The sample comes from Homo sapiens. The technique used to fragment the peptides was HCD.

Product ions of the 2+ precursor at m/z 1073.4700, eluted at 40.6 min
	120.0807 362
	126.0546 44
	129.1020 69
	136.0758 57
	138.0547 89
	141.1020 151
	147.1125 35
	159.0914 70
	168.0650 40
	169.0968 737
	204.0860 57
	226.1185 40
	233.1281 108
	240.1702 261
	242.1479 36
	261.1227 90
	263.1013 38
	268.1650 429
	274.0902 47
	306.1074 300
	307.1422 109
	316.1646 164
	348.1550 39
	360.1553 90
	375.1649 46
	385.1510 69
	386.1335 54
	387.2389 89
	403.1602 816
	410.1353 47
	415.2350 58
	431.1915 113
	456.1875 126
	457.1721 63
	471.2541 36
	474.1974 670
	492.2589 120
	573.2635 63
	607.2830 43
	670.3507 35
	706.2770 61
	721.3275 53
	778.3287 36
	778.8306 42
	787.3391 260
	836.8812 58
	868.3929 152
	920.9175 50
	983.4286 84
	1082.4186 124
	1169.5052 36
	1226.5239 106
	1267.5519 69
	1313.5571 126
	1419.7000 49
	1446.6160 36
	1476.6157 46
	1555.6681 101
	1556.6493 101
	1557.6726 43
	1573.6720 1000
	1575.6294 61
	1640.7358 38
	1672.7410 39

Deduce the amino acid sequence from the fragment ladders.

The uncharged mass of the precursor at m/z 1073.4700 (2+) is 2144.925 Da.

y ions in order from the C-terminus, measured from water plus a proton (19.018):
y1 147.1125: +128.0947 = K
y2 307.1422: +160.0297 = C(+57.02)
y4 492.2589: +185.1167 = tentatively G + K, order unknown
y5 607.2830: +115.0241 = D
y6 721.3275: +114.0445 = N
y7 868.3929: +147.0654 = F
y8 983.4286: +115.0357 = D
y9 1169.5052: +186.0766 = W
y10 1226.5239: +57.0187 = G
y11 1313.5571: +87.0332 = S
y12 1476.6157: +163.0586 = Y
y13 1573.6720: +97.0563 = P
y14 1672.7410: +99.0690 = V
The last y ion falls 473.19 short of MH+, which corresponds to a gap that this step does not resolve

With a proton (1.007) as the starting point, the b ladder from the N-terminus reads:
b? 306.1074: +305.1001 = a gap that this step does not resolve
b? 403.1602: +97.0528 = P
b? 474.1974: +71.0372 = A
b? 573.2635: +99.0661 = V

Partial sequence: [305.1001]PAVPYSGWDFND[185.1167]C(+57.02)K.

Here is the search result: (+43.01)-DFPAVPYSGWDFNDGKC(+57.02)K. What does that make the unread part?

The gap of 305.1001 is (+43.01)-DF, calculated 305.101.
The gap of 185.1167 is GK, calculated 185.116.
Its calculated mass is 2144.926 Da, and the precursor gives 2144.925.

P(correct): 0.99
Fragment annotation:
- imm(F), 120.0807
- y1-H2O+, 129.1020
- imm(Y), 136.0758
- int PA-CO, 141.1020
- y1+, 147.1125
- imm(W), 159.0914
- int PA, 169.0968
- int PY-CO, 233.1281
- int PY, 261.1227
- int DF, 263.1013
- int PAV, 268.1650
- b2+, 306.1074
- y2+, 307.1422
- int FPA, 316.1646
- int PYS, 348.1550
- a3+, 375.1649
- b3-H2O+, 385.1510
- b3+, 403.1602
- int FPAV, 415.2350
- b4-H2O+, 456.1875
- b4+, 474.1974
- y4+, 492.2589
- b5+, 573.2635
- y5+, 607.2830
- int PYSGWD, 706.2770
- y6+, 721.3275
- y13-H2O++, 778.3287
- y13-NH3++, 778.8306
- y13++, 787.3391
- y14++, 836.8812
- y7+, 868.3929
- y16++, 920.9175
- y8+, 983.4286
- y9+, 1169.5052
- y10+, 1226.5239
- y11+, 1313.5571
- y12+, 1476.6157
- y13-H2O+, 1555.6681
- y13-NH3+, 1556.6493
- y13+, 1573.6720
- y14+, 1672.7410